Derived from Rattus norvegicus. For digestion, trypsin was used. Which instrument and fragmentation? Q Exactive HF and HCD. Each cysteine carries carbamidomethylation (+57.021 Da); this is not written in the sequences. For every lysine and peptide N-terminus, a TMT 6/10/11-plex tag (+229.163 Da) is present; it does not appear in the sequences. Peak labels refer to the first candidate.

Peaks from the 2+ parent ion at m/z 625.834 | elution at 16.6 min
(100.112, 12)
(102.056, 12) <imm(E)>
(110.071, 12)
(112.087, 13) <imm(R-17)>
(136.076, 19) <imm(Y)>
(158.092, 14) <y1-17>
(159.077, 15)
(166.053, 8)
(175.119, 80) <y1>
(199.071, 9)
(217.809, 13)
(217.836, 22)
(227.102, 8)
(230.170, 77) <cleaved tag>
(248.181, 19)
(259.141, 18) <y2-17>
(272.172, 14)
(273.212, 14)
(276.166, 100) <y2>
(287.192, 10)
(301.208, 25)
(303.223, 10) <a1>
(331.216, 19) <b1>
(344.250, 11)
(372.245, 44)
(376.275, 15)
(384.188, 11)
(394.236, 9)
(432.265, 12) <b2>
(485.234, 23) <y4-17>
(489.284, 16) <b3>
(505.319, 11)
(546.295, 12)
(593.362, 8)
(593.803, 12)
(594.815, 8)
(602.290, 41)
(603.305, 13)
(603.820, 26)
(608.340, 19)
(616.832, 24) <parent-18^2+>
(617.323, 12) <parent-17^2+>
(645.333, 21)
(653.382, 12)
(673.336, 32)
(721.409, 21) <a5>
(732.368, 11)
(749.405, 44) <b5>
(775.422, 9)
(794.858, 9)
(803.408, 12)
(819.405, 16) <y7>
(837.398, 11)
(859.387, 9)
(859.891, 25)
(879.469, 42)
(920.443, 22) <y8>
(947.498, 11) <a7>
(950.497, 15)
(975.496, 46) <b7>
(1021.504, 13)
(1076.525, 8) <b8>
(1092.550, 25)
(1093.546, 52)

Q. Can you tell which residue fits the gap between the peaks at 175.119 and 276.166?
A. The step is 101.047; threonine (T) has residue mass 101.048 and matches it.

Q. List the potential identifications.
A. {"TTGPYPETR": "near certain"}

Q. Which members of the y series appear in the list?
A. y1, y2, y7 and y8.